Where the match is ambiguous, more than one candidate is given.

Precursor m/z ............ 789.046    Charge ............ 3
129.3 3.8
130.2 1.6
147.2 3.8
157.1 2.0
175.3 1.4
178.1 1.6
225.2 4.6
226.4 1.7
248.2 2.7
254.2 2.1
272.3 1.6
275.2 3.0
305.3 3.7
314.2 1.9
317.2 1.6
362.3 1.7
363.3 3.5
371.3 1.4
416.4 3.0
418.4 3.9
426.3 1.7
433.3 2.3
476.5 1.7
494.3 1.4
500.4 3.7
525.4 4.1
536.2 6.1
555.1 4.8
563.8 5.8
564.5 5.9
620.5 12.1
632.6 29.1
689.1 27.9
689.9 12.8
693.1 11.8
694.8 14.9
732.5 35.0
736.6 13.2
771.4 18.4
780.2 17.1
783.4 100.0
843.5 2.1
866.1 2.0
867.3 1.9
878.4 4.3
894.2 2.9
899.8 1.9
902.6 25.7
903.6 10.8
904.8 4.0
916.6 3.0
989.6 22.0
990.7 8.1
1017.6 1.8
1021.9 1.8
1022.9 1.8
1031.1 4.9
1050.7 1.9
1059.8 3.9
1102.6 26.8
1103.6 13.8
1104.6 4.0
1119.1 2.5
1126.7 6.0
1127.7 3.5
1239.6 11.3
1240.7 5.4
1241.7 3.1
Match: RTASYSSYADHHSPGLTTQGTK
Probability correct: 0.99
PTMs: none
Theoretical neutral mass: 2364.1095 Da
Observed mass: 2364.116 Da
Fragment assignments: 147.2 (y1), 248.2 (y2), 305.3 (y3), 433.3 (y4), 563.8 (y11²⁺), 620.5 (b11²⁺), 632.6 (y12²⁺), 689.1 (b12²⁺), 732.5 (b13²⁺), 783.4 (prec-H2O³⁺), 866.1 (b16²⁺), 894.2 (y17²⁺), 902.6 (y9), 903.6 (y9 isotope), 989.6 (y10), 990.7 (y10 isotope), 1031.1 (b19²⁺), 1059.8 (b20²⁺), 1102.6 (b10), 1103.6 (b10 isotope), 1126.7 (y11), 1127.7 (y11 isotope), 1239.6 (b11), 1240.7 (b11 isotope)

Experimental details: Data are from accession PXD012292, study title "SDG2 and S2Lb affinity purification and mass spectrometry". The sample derives from Arabidopsis thaliana. Conditions of this sample: material: seedlings; time: 10 days old. Protease for the digest: trypsin. Mass spectrometer: Orbitrap Fusion. The fragment scans are low resolution (about ±0.5 m/z).